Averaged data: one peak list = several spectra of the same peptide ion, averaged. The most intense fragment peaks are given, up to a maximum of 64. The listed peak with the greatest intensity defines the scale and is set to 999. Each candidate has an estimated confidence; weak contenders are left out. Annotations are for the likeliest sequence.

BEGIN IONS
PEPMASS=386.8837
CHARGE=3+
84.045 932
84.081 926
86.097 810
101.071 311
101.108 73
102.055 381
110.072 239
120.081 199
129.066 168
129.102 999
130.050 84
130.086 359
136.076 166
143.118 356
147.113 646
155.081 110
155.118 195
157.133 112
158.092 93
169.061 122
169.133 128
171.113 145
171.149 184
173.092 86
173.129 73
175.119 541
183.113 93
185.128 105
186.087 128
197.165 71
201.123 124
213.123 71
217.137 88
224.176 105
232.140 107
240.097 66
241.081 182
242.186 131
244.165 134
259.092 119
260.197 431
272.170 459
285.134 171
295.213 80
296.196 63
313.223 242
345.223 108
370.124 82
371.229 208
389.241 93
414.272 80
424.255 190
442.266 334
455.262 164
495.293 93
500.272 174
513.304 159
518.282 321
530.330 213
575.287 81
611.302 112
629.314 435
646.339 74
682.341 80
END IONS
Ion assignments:
84.045: imm. E-H2O
84.081: imm. K-NH3
86.097: imm. L/I
101.071: imm. Q
101.108: a1
102.055: imm. E
129.102: y1-H2O
130.086: y1-NH3
147.113: y1
213.123: b4-NH3++
224.176: b2-H2O
242.186: b2
260.197: y2
295.213: b3-H2O
296.196: b3-NH3
313.223: b3
371.229: y3-H2O
389.241: y3
414.272: a4
424.255: b4-H2O
442.266: b4
495.293: b5-H2O
500.272: y4-H2O
513.304: b5
518.282: y4
629.314: y5-NH3
646.339: y5
Putative peptide: KLAEAQEELK (high)
Modified residues: none | Elemental formula: C50H87N13O18 | Share of listed intensity explained: 61% | Protein: Protein YqjC (yqjC, P42616) | Taxon: Escherichia coli | Residues the ladder does not order: K1-L2

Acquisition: Taxon: Escherichia coli. Ions fragmented via HCD.